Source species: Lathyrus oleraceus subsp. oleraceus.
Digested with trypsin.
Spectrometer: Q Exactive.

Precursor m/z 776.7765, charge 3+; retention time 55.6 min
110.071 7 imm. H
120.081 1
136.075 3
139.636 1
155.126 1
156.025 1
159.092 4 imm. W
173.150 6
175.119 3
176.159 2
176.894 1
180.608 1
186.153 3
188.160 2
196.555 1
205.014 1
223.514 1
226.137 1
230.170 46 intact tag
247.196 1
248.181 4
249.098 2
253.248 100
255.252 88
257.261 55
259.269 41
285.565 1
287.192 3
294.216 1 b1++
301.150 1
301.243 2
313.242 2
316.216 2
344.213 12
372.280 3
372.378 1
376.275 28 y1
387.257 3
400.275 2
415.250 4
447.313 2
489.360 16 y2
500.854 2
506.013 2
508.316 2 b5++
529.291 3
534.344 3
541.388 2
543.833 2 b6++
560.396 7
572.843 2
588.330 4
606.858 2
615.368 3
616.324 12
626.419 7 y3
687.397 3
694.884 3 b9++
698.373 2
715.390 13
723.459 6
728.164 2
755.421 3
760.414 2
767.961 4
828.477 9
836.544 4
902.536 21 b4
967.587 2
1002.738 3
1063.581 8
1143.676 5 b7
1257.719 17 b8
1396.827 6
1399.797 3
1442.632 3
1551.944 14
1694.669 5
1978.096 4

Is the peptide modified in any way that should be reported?
Yep: a TMT 6/10/11-plex tag on the N-terminus, a TMT 6/10/11-plex tag on K1 and a TMT 6/10/11-plex tag on K14.

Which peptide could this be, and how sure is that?
[TMT6plex]-K[TMT6plex]AEDLAGNMWQHLK[TMT6plex]
Conf.: 99%

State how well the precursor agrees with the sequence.
Since the calculated m/z is 776.7749, the error works out to +2.1 ppm.

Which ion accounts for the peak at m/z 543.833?
The m/z 543.833 peak is b6++, meaning the first 6 residues (KAEDLA), charge 2+.

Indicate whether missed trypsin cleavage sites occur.
Missed cleavages: 1; C-terminal to K1.

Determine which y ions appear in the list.
y1, y2 and y3.